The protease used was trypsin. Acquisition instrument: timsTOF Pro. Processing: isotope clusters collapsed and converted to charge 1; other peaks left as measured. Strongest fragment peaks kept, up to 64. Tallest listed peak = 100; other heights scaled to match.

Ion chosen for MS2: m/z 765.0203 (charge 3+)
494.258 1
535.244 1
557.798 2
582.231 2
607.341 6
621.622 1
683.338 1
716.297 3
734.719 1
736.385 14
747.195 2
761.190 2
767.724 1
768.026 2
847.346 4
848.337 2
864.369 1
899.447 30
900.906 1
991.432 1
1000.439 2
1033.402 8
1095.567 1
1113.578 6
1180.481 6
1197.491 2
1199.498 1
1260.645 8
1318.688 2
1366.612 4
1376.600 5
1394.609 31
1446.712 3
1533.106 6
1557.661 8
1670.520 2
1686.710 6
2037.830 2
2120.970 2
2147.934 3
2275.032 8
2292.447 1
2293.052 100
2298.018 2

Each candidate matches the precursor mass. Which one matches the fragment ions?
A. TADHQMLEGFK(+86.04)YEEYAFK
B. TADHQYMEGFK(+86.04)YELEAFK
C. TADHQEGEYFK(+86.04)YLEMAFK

TADHQYMEGFK(+86.04)YELEAFK, choice B.

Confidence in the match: high, 90%
Annotated peaks:
494.258 y4
582.231 b10-NH3++
607.341 y5
716.297 b6
736.385 y6
847.346 b7
899.447 y7
991.432 b16-H2O++
1000.439 b16++
1033.402 b9
1095.567 y8-H2O
1113.578 y8
1180.481 b10
1260.645 y9
1366.612 a11
1376.600 b11-H2O
1394.609 b11
1446.712 y11
1557.661 b12
1686.710 b13
2120.970 y16
2293.052 precursor